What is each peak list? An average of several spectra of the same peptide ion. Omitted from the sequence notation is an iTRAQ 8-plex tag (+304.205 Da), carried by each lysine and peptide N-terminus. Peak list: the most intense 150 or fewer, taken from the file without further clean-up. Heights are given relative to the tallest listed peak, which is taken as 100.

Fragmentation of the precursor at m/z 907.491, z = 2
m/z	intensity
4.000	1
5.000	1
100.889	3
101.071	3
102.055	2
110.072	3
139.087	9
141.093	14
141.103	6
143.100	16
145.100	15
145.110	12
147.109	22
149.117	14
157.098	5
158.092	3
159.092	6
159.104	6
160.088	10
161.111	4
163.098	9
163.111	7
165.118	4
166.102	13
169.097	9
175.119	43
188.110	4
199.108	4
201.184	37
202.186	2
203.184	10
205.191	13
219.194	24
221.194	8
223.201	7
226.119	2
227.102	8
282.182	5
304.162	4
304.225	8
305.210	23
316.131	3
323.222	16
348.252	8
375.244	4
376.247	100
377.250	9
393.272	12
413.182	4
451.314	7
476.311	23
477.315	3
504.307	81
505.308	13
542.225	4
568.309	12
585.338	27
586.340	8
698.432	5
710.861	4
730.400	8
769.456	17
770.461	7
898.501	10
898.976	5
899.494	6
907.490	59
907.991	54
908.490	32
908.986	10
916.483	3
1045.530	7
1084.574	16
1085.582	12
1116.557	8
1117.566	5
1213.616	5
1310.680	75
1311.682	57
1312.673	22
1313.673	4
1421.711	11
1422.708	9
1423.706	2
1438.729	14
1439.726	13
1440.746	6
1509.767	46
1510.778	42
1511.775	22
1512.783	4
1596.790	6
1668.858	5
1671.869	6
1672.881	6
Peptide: AQPEWEALPAIER
Posterior probability: 99%
Modified residues: only the fixed ones; Elemental formula: C75[13C]7H128N21[15N]O24; Calculated mass: 1812.9677 Da; Bond coverage: 10 of 12; Source protein: Lactaldehyde dehydrogenase (aldA, P25553); Location: 56-68
Matched peaks: 175.119 -> y1+ | 304.162 -> y2+ | 585.338 -> y5+ | 698.432 -> y6+ | 769.456 -> y7+ | 898.501 -> y8+ | 1084.574 -> y9+ | 1213.616 -> y10+ | 1310.680 -> y11+ | 1438.729 -> y12+ | 376.247 -> b1+ | 504.307 -> b2+ | 730.400 -> b4+ | 916.483 -> b5+ | 1045.530 -> b6+ | 1116.557 -> b7+ | 158.092 -> y1-NH3+ | 568.309 -> y5-NH3+ | 1421.711 -> y12-NH3+ | 710.861 -> y12-H2O++ | 348.252 -> a1+ | 476.311 -> a2+ | 898.976 -> precursor-NH3++ | 907.490 -> precursor++ | 141.103 -> PA-CO internal | 169.097 -> PA internal | 199.108 -> PE-CO internal | 226.119 -> QP internal | 227.102 -> PE internal | 282.182 -> ALP internal | 316.131 -> EW internal | 413.182 -> PEW internal | 542.225 -> PEWE internal | 101.071 -> imm(Q) | 102.055 -> imm(E) | 159.092 -> imm(W) | 305.210 -> cleaved tag | 377.250 -> b1+ isotope | 477.315 -> a2+ isotope | 505.308 -> b2+ isotope | 586.340 -> y5+ isotope | 770.461 -> y7+ isotope | 899.494 -> y8+ isotope | 907.991 -> precursor++ isotope | 908.490 -> precursor++ 2nd isotope | 908.986 -> precursor++ 3rd isotope | 1085.582 -> y9+ isotope | 1117.566 -> b7+ isotope | 1311.682 -> y11+ isotope | 1312.673 -> y11+ 2nd isotope | 1313.673 -> y11+ 3rd isotope | 1422.708 -> y12-NH3+ isotope | 1423.706 -> y12-NH3+ 2nd isotope | 1439.726 -> y12+ isotope | 1440.746 -> y12+ 2nd isotope

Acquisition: The sample comes from Escherichia coli. The spectra were recorded with HCD fragmentation.